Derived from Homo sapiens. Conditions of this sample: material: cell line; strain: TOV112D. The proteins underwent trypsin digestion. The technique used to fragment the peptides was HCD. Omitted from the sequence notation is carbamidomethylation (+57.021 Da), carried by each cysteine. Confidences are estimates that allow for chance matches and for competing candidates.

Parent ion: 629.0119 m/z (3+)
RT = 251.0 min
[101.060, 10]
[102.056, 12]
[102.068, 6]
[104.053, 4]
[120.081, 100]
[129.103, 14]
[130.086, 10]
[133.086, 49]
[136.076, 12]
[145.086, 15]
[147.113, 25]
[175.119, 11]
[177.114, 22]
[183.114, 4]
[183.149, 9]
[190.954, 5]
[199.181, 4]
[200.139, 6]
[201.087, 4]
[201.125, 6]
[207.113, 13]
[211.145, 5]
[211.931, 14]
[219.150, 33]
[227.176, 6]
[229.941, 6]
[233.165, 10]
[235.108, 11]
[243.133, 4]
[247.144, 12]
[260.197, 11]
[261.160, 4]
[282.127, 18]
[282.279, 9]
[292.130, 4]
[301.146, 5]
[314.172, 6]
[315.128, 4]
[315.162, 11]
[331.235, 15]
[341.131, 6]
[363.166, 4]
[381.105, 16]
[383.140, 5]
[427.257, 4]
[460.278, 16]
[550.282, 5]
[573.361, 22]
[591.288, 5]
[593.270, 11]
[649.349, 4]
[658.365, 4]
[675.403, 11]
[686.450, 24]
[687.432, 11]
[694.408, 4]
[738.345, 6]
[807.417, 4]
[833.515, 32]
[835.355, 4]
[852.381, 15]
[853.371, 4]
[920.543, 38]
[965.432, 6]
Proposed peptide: VFGSFAENLSFLLEALK (prob. 0.99)
Modifications: none; Calculated monoisotopic mass: 1884.0033 Da; Intensity explained: 61%; Cleavages seen: 11 of 16; Protein's organism: Homo sapiens
Peak annotations: 102.056 -> Imm-E, 120.081 -> Imm-F, 129.103 -> y1-H2O+, 130.086 -> y1-NH3+, 147.113 -> y1+, 183.114 -> internal LS-H2O, 199.181 -> internal LL-CO, 201.087 -> internal AE, 201.125 -> internal LS, 207.113 -> internal SF-CO, 219.150 -> a2+, 227.176 -> internal LL, 233.165 -> internal FL-CO, 235.108 -> internal SF, 243.133 -> internal LE, 247.144 -> b2+, 260.197 -> y2+, 261.160 -> internal FL, 292.130 -> internal FGS, 314.172 -> internal LEA, 315.128 -> internal AEN, 331.235 -> y3+, 363.166 -> internal GSFA, 427.257 -> internal LLEA, 460.278 -> y4+, 573.361 -> y5+, 591.288 -> b6-H2O+, 686.450 -> y6+, 738.345 -> b7+, 833.515 -> y7+, 835.355 -> b8-NH3+, 852.381 -> b8+, 920.543 -> y8+